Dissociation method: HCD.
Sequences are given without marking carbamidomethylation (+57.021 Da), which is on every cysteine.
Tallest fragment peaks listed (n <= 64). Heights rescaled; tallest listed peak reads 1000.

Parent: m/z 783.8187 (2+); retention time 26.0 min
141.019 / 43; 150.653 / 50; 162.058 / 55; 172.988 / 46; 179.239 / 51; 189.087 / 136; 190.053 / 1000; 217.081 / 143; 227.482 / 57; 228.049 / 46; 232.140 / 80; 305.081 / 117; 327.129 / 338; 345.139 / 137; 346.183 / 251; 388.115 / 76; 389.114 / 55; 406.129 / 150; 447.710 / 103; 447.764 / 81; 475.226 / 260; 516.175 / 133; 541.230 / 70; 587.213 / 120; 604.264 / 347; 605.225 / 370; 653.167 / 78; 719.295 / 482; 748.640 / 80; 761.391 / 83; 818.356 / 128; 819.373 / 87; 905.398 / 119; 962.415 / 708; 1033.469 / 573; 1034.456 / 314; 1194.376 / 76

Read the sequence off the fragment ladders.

Precursor at m/z 783.8187 and 2+, hence neutral mass 1565.623 Da.

y ladder, read from the C-terminal end, beginning with water plus a proton (19.018):
y2 232.140: +213.122 = a gap (could be G + R, or N + V, in either order)
y3 346.183: +114.043 = N
y4 475.226: +129.043 = E
y5 604.264: +129.038 = E
y6 719.295: +115.031 = D
y7 818.356: +99.061 = V
y8 905.398: +87.042 = S
y9 962.415: +57.017 = G
Last y ion to whole peptide (MH+): 604.22 = an unresolved gap

b series, N-terminal residue first, counted from a proton (1.007):
b1 190.053: +189.046 = M(+15.99) with the terminal +42.01
b2 305.081: +115.028 = D
b3 406.129: +101.048 = T
b5 605.225: +199.096 = a gap (could be A + Q, in either order)

Result: [+42.0106]-M[+15.9949]DT[199.096]GSVDEEN[213.122], incomplete where a mass is shown.

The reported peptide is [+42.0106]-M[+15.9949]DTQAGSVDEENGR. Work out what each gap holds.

QA weighs 199.096, for the gap of 199.096.
GR weighs 213.123, for the gap of 213.122.
Whole peptide: calculated 1565.626 Da, measured 1565.623.

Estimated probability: 0.99
Marked peaks: a1 at 162.058 | int(DT-CO) at 189.087 | b1 at 190.053 | int(DT) at 217.081 | y2 at 232.140 | b2 at 305.081 | int(DTQ-H2O) at 327.129 | int(DTQ) at 345.139 | y3 at 346.183 | b3-H2O at 388.115 | b3 at 406.129 | y4 at 475.226 | b4-H2O at 516.175 | b5-H2O at 587.213 | y5 at 604.264 | b5 at 605.225 | y6 at 719.295 | y7 at 818.356 | y8 at 905.398 | y9 at 962.415